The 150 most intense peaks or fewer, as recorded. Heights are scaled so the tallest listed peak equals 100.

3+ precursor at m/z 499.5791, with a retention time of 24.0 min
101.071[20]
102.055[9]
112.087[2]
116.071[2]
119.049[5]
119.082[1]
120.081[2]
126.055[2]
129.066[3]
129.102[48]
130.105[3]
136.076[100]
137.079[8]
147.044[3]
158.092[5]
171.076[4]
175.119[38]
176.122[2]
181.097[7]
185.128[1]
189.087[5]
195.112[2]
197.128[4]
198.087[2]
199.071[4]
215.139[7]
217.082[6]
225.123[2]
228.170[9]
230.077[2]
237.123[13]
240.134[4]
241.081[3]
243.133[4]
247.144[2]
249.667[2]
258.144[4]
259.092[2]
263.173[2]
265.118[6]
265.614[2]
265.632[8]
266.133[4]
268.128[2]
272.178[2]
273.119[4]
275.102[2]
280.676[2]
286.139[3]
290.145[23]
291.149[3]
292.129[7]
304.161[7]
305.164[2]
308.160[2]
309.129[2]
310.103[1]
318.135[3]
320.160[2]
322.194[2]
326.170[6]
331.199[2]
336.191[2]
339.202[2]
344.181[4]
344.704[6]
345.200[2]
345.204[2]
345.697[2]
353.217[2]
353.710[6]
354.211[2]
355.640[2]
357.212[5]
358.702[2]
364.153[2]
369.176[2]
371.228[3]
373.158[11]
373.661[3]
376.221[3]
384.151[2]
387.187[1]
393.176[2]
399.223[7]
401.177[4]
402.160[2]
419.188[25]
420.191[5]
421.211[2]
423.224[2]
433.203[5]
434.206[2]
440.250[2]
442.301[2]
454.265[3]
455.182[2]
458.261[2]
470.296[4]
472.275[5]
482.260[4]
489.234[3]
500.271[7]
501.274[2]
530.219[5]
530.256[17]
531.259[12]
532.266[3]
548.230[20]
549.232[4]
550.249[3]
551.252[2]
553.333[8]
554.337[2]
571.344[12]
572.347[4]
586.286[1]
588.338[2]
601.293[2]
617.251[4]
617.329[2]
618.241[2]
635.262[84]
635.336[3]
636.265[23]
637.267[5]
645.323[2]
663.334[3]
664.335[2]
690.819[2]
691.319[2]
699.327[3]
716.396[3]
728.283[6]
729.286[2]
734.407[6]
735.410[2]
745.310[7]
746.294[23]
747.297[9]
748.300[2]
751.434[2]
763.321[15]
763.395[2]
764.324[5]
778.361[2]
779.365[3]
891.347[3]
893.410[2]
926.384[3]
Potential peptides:
#1 VKELTYQSEEDR 0.99
Formula: C63H101N17O25 | Theoretical neutral mass: 1495.7155 Da | Error: +0.0 ppm | Species: Homo sapiens
Matched peaks:
175.12,y1
290.15,y2
419.19,y3
548.23,y4
635.26,y5
318.14,y5 2+
763.32,y6
926.38,y7
699.33,y11 2+
228.17,b2
357.21,b3
470.30,b4
571.34,b5
734.41,b6
158.09,y1-NH3
273.12,y2-NH3
401.18,y3-H2O
402.16,y3-NH3
530.22,y4-H2O
265.61,y4-H2O 2+
617.25,y5-H2O
618.24,y5-NH3
309.13,y5-H2O 2+
745.31,y6-H2O
746.29,y6-NH3
373.16,y6-H2O 2+
455.18,y7-NH3 2+
690.82,y11-NH3 2+
339.20,b3-H2O
553.33,b5-H2O
716.40,b6-H2O
358.70,b6-H2O 2+
423.22,b7-NH3 2+
442.30,a4
189.09,int(SE-CO)
197.13,int(LT-H2O)
199.07,int(SE-H2O)
215.14,int(LT)
217.08,int(SE)
225.12,int(EL-H2O)
237.12,int(TY-CO)
240.13,int(KE-H2O)
241.08,int(EE-H2O)
243.13,int(EL)
258.14,int(KE)
259.09,int(EE)
265.12,int(TY)
292.13,int(YQ)
326.17,int(ELT-H2O)
344.18,int(ELT)
353.22,int(KEL-H2O)
371.23,int(KEL)
393.18,int(TYQ)
472.28,int(KELT)
101.07,imm(Q)
102.06,imm(E)
112.09,imm(R-NH3)
136.08,imm(Y)
137.08,imm(Y) isotope
176.12,y1 isotope
291.15,y2 isotope
373.66,y6-H2O 2+ isotope
420.19,y3 isotope
549.23,y4 isotope
554.34,b5-H2O isotope
572.35,b5 isotope
636.27,y5 isotope
637.27,y5 2nd isotope
691.32,y11-NH3 2+ isotope
735.41,b6 isotope
747.30,y6-NH3 isotope
748.30,y6-NH3 2nd isotope
764.32,y6 isotope

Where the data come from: Organism(s): Homo sapiens. Experimental condition: method: strong cation exchange fractionation; extract: strong cation exchange peptide fraction; fraction: SCX fraction 4. Protein cleavage by trypsin. The technique used to fragment the peptides was HCD.